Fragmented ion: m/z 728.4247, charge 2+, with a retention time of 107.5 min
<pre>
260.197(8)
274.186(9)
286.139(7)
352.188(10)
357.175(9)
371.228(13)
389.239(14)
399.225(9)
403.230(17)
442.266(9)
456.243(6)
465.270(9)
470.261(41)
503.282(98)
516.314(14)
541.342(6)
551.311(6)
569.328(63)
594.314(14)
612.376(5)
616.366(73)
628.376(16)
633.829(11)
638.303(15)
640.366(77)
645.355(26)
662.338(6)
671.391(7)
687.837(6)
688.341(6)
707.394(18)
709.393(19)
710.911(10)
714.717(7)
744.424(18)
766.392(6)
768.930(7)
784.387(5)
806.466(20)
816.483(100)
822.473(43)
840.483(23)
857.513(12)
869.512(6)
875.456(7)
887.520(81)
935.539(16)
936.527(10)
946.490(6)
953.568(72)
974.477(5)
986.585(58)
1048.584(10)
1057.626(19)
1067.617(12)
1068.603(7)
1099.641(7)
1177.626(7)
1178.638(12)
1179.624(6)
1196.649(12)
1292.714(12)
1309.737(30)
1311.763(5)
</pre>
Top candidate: GIDLAVASIINELK (0.99)
Chemical formula: C65H114N16O21; Calculated monoisotopic mass: 1454.8344 Da; Error: +0.3 ppm; Bonds covered: 10 of 13; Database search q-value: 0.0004; Residues the ladder does not order: G1-D3, S8-I9
Fragment assignments: 816.48 y7, 503.28 y4, 887.52 y8, 640.37 b7, 616.37 y5, 953.57 b10, 569.33 b6, 986.59 y9, 822.47 b9-H2O, 470.26 b5, 1309.74 b13, 840.48 b9, 1057.63 y10, 709.39 b8-H2O, 389.24 y3, 371.23 y3-H2O, 1067.62 b11, 1178.64 b12-H2O, 1292.71 b13-NH3, 1196.65 b12, 442.27 a5, 399.23 b4, 357.18 internal INE, 260.20 y2, 286.14 b3, 869.51 y8-H2O, 1179.62 b12-NH3, 612.38 a7

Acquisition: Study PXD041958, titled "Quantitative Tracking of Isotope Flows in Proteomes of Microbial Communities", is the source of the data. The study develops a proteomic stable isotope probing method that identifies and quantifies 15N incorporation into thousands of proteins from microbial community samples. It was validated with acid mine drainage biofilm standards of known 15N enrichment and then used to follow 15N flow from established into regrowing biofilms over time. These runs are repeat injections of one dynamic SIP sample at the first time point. Sample conditions: organism: acid mine drainage microbial community; material: biofilm; time: time point 0; setting: laboratory bioreactor, 40 °C, aerobic. Enzymatic digestion was performed using trypsin. Which instrument and fragmentation? LTQ Orbitrap Velos and CID.